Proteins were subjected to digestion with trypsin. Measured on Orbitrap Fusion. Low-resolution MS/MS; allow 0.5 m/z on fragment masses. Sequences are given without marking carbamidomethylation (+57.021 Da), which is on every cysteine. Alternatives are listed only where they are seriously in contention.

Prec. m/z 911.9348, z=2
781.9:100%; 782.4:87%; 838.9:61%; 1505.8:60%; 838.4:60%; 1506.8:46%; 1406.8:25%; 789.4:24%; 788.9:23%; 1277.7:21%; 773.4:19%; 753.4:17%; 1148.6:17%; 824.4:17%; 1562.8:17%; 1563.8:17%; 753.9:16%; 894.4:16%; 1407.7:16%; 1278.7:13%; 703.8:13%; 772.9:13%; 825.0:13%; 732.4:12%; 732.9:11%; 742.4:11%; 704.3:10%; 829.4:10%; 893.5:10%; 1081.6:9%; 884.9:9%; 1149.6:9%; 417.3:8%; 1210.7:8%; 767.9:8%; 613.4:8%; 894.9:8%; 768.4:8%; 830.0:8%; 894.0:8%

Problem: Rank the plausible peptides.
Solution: EDLAALEKDYEEVGIE (very strong, 99%)

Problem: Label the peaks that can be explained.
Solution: 417.3 y4+; 613.4 b6+; 742.4 b7+; 753.4 b13++; 781.9 b14++; 838.4 y7+; 1081.6 y9+; 1148.6 b10+; 1149.6 b10+ isotope; 1210.7 y10+; 1277.7 b11+; 1278.7 b11+ isotope; 1406.8 b12+; 1407.7 b12+ isotope; 1505.8 b13+; 1506.8 b13+ isotope; 1562.8 b14+; 1563.8 b14+ isotope

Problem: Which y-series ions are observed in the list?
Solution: y4, y7, y9 and y10.